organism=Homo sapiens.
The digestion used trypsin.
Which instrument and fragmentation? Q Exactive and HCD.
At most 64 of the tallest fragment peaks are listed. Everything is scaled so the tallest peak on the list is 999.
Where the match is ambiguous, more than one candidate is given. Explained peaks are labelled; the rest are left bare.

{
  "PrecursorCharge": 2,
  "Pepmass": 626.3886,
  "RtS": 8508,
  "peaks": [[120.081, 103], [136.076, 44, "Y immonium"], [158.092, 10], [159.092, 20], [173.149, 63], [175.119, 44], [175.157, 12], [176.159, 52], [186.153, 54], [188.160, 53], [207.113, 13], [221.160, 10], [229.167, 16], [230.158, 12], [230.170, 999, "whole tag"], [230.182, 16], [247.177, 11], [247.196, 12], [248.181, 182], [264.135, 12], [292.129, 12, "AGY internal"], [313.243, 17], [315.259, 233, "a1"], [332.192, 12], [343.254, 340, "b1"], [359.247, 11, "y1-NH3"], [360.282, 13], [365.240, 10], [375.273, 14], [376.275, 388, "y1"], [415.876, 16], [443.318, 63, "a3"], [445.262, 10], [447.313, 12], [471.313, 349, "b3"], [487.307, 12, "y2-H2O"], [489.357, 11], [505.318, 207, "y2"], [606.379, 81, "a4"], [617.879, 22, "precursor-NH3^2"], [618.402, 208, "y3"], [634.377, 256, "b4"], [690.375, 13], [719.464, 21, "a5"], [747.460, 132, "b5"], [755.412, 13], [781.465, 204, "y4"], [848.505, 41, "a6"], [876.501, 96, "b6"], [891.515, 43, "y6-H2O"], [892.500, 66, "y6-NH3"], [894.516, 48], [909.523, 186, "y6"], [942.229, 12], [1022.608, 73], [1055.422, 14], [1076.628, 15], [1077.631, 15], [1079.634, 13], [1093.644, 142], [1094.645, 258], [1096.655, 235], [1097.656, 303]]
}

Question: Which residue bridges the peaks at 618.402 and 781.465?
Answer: The gap is 163.063, which matches tyrosine (Y), residue mass 163.063.

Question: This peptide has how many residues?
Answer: Number of residues: 7.

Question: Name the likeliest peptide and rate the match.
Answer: [+229.1629]-LAGYLEK[+229.1629]
Confidence: very strong
Close rivals: none close

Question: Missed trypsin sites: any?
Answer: Zero.

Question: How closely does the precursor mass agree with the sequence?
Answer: That is an error of -1.1 ppm, since the calculated m/z is 626.3893.

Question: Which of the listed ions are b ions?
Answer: b1, b3, b4, b5 and b6.